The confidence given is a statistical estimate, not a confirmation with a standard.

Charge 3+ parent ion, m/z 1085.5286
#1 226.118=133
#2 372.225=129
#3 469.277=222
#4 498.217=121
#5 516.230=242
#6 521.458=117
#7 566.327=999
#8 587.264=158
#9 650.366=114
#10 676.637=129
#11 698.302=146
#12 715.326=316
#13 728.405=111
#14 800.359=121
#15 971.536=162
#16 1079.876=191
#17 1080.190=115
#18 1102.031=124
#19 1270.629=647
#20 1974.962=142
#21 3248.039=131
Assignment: (+42.01)-TEKDAQPQLEEADDDLDSKLNYKPPPQK
Chance of being right: 0.90
Monoisotopic mass: 3253.5626 Da
Share of listed intensity explained: 72%
Bonds covered: 7 of 27
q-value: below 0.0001
Protein: Rho GDP-dissociation inhibitor 2 (Arhgdib, Q61599)
Location: 2-29
Taxon: Mus musculus
Marked peaks:
#1 226.118=133 (int QP)
#2 372.225=129 (y3)
#3 469.277=222 (y4)
#4 498.217=121 (b4-H2O)
#5 516.230=242 (b4)
#6 521.458=117 (?)
#7 566.327=999 (y5)
#8 587.264=158 (b5)
#9 650.366=114 (?)
#10 676.637=129 (?)
#11 698.302=146 (b6-NH3)
#12 715.326=316 (b6)
#13 728.405=111 (?)
#14 800.359=121 (?)
#15 971.536=162 (y8)
#16 1079.876=191 (?)
#17 1080.190=115 (?)
#18 1102.031=124 (?)
#19 1270.629=647 (y22 2+)
#20 1974.962=142 (?)
#21 3248.039=131 (?)

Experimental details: This one is from Mus musculus. Enzymatic digestion was performed using trypsin. Instrument used: Orbitrap Exploris 480. Fragmentation used: HCD.